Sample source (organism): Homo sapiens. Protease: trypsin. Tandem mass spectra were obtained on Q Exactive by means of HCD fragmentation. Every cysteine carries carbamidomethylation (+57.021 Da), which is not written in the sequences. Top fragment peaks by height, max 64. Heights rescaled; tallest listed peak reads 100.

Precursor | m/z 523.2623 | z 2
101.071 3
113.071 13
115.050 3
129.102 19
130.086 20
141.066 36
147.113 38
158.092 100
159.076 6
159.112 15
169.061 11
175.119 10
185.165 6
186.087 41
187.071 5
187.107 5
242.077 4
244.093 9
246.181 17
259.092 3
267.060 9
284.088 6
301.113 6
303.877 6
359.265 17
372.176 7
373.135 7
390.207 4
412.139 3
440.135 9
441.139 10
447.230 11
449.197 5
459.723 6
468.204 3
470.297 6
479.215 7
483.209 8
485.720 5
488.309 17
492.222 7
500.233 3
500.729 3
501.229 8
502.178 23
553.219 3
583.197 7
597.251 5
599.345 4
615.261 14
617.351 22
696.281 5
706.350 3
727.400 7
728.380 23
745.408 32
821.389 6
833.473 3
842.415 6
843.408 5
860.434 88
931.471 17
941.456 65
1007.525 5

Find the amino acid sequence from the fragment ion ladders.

The precursor, m/z 523.2623 with charge state 2+, has neutral mass 1044.510 Da.

y series, read from the C-terminus, beginning at water plus a proton (19.018):
y1 147.113: +128.095 = K
y2 246.181: +99.068 = V
y3 359.265: +113.084 = L/I
y4 488.309: +129.044 = E
y5 617.351: +129.042 = E
y6 745.408: +128.057 = Q
y7 860.434: +115.026 = D
y8 931.471: +71.037 = A
Last y -> MH+ (whole peptide): 114.05 = N

b ions read from the N-terminal end; the starting point is a proton (1.007):
b2 186.087: +185.080 = maybe A + N, or G + Q; order not shown
b3 301.113: +115.026 = D

The matching sequence is NADQEELVK, which has a calculated mass of 1044.509 Da. The steps do not tell L from I, so the letters chosen there are not shown by the ladders.

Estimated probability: 0.99
Peak identities: Imm-Q (101.07), y1-H2O+ (129.10), y1-NH3+ (130.09), y1+ (147.11), a2+ (158.09), int. AD-CO (159.08), b2-NH3+ (169.06), b2+ (186.09), int. AD (187.07), int. DQ (244.09), y2+ (246.18), int. EE (259.09), b3-NH3+ (284.09), b3+ (301.11), y3+ (359.27), int. EEL (372.18), int. DQE (373.14), y4-H2O+ (470.30), y4+ (488.31), int. QEEL (500.23), int. DQEE (502.18), y5-H2O+ (599.35), y5+ (617.35), y6-H2O+ (727.40), y6-NH3+ (728.38), y6+ (745.41), y7-NH3+ (843.41), y7+ (860.43), y8+ (931.47)